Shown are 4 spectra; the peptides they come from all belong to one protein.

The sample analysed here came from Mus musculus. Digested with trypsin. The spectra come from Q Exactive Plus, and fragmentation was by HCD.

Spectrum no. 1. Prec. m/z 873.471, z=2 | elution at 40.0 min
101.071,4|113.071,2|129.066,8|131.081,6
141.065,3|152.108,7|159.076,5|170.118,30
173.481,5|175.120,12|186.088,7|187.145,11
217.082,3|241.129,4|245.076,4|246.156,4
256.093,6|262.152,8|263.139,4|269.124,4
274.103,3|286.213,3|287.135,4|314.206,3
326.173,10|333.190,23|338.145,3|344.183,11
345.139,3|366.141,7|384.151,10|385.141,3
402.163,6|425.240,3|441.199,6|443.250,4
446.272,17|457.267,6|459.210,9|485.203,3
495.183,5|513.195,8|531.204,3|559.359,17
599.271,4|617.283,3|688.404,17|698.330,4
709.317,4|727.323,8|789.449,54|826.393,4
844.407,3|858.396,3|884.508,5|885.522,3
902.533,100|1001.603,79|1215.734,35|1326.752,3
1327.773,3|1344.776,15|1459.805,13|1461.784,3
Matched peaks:
175.12 → y1 +R
262.15 → y2 +S
333.19 → y3 +A
446.27 → y4 +I
559.36 → y5 +I
688.40 → y6 +E
789.45 → y7 +T
902.53 → y8 +L
1001.60 → y9 +V
1215.73 → y10 +K(+86.04)
1344.78 → y11 +E
1459.81 → y12 +D
129.07 → b2 +GA
186.09 → b3 +G
287.14 → b4 +T
402.16 → b5 +D
531.20 → b6 +E
844.41 → b8 +K(+86.04)V
269.12 → b4-H2O
384.15 → b5-H2O
513.20 → b6-H2O
727.32 → b7-H2O
826.39 → b8-H2O
101.07 → a2
131.08 → GT-CO internal
141.07 → GT-H2O internal
159.08 → GT internal
217.08 → TD internal
245.08 → DE internal
256.09 → GTD-H2O internal
274.10 → GTD internal
286.21 → K(+86.04)V-CO internal
314.21 → K(+86.04)V internal
326.17 → EK(+86.04)-H2O internal
344.18 → EK(+86.04) internal
345.14 → AGTD internal
425.24 → EK(+86.04)V-H2O internal
441.20 → DEK(+86.04)-H2O internal
443.25 → EK(+86.04)V internal
457.27 → LTEI internal
459.21 → DEK(+86.04) internal
Putative IDs:
- GAGTDEK(+86.04)VLTEIIASR [0.90]

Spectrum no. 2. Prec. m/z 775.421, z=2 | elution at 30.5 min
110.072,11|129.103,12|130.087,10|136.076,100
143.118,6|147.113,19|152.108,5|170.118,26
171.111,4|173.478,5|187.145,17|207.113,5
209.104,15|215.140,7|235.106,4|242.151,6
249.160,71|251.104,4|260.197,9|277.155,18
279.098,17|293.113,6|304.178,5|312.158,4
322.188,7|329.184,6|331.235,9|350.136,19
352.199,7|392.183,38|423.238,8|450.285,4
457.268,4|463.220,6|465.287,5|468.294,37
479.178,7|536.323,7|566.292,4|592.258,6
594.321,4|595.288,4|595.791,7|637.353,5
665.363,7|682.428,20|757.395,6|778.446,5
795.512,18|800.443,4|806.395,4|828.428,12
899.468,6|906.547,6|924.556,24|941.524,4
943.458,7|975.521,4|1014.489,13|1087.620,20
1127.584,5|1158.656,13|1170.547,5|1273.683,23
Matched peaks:
147.11 → y1 +K
260.20 → y2 +L
331.24 → y3 +A
468.29 → y4 +H
682.43 → y5 +K(+86.04)
795.51 → y6 +L
924.56 → y7 +E
1087.62 → y8 +Y
1158.66 → y9 +A
1273.68 → y10 +D
277.16 → b2 +LY
392.18 → b3 +D
463.22 → b4 +A
129.10 → y1-H2O
130.09 → y1-NH3
450.29 → y4-H2O
906.55 → y7-H2O
249.16 → a2
207.11 → AY-CO internal
209.10 → HA internal
235.11 → AY internal
251.10 → YD-CO internal
279.10 → YD internal
293.11 → YE internal
322.19 → HAL internal
350.14 → YDA internal
352.20 → K(+86.04)H internal
423.24 → K(+86.04)HA internal
457.27 → ELK(+86.04) internal
465.29 → LK(+86.04)H internal
479.18 → DAYE internal
536.32 → LK(+86.04)HA internal
110.07 → H immonium
136.08 → Y immonium
Putative IDs:
- LYDAYELK(+86.04)HALK [0.90]

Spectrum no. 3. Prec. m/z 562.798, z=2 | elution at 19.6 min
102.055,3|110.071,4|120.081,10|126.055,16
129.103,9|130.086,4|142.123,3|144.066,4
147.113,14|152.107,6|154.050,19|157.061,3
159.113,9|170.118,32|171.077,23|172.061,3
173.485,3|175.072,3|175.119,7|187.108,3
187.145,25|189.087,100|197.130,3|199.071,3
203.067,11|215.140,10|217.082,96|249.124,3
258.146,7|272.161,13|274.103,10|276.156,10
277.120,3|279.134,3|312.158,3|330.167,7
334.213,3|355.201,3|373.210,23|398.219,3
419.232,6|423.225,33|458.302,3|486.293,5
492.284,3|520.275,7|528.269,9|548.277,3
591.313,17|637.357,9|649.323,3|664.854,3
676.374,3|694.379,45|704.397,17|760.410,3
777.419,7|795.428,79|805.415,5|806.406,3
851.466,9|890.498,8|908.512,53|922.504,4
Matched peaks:
147.11 → y1 +K
276.16 → y2 +E
423.23 → y3 +F
637.36 → y4 +K(+86.04)
694.38 → y5 +G
795.43 → y6 +T
398.22 → y6 2+
908.51 → y7 +L
217.08 → b2 +SE
330.17 → b3 +L
129.10 → y1-H2O
130.09 → y1-NH3
258.15 → y2-H2O
676.37 → y5-H2O
777.42 → y6-H2O
890.50 → y7-H2O
199.07 → b2-H2O
312.16 → b3-H2O
189.09 → a2
187.15 → LT-CO internal
197.13 → LT-H2O internal
215.14 → LT internal
249.12 → FE-CO internal
272.16 → GK(+86.04) internal
277.12 → FE internal
355.20 → TGK(+86.04)-H2O internal
373.21 → TGK(+86.04) internal
419.23 → GK(+86.04)F internal
486.29 → LTGK(+86.04) internal
520.28 → TGK(+86.04)F internal
548.28 → GK(+86.04)FE internal
102.06 → E immonium
120.08 → F immonium
Putative IDs:
- SELTGK(+86.04)FEK [0.90]

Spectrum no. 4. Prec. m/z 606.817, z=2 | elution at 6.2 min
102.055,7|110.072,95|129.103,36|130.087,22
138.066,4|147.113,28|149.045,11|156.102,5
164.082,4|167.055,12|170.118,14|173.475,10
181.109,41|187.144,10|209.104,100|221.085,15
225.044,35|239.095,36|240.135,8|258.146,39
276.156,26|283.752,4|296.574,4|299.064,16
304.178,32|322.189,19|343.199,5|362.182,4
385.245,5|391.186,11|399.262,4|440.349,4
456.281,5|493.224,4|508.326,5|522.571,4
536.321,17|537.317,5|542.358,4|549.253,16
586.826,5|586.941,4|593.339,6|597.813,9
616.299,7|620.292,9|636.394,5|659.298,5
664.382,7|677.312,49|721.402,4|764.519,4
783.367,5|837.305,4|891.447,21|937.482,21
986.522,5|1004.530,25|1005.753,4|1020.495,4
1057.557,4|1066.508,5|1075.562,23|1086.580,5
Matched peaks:
147.11 → y1 +K
276.16 → y2 +E
391.19 → y3 +D
549.25 → y5 +GT
620.29 → y6 +A
677.31 → y7 +G
891.45 → y8 +K(+86.04)
1004.53 → y9 +L
1075.56 → y10 +A
209.10 → b2 +HA
322.19 → b3 +L
536.32 → b4 +K(+86.04)
593.34 → b5 +G
664.38 → b6 +A
721.40 → b7 +G
937.48 → b9 +TD
129.10 → y1-H2O
130.09 → y1-NH3
258.15 → y2-H2O
659.30 → y7-H2O
986.52 → y9-H2O
1057.56 → y10-H2O
304.18 → b3-H2O
181.11 → a2
508.33 → a4
597.81 → p-H2O 2+
343.20 → K(+86.04)GA internal
385.25 → LK(+86.04)G internal
399.26 → ALK(+86.04) internal
456.28 → ALK(+86.04)G internal
102.06 → E immonium
110.07 → H immonium
Putative IDs:
- HALK(+86.04)GAGTDEK [0.90]

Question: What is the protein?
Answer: Annexin A5 (Anxa5, P48036).

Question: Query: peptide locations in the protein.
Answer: SELTGKFEK (69-77), LYDAYELKHALK (88-99), HALKGAGTDEK (96-106), GAGTDEKVLTEIIASR (100-115).

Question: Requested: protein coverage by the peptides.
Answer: 37 of 319 amino acid residues (12%).